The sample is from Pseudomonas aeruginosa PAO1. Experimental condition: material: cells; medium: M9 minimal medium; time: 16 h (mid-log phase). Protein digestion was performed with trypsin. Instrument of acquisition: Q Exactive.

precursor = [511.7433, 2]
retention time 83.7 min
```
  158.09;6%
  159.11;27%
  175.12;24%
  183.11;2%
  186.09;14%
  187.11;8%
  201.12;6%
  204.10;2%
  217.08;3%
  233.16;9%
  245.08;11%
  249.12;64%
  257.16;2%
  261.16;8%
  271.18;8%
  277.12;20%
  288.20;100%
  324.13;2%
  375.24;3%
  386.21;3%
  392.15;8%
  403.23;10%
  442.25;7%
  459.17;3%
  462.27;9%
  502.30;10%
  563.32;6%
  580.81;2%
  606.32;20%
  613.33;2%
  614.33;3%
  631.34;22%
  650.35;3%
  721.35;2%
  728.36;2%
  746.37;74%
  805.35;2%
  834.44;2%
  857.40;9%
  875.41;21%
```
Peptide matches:
- FEDEVDLR (confidence 99%)
PTMs: none
Elemental formula: C44H67N11O17
Precursor error: +0.4 ppm
Share of listed intensity explained: 74%
Precursor neutral mass: 1021.472 Da
Identified fragments: 175.12 y1 +R, 288.20 y2 +L, 403.23 y3 +D, 502.30 y4 +V, 631.34 y5 +E, 746.37 y6 +D, 875.41 y7 +E, 277.12 b2 +FE, 392.15 b3 +D, 158.09 y1-NH3, 271.18 y2-NH3, 386.21 y3-NH3, 613.33 y5-H2O, 728.36 y6-H2O, 857.40 y7-H2O, 249.12 a2, 217.08 internal ED-CO, 245.08 internal ED, 459.17 internal DEVD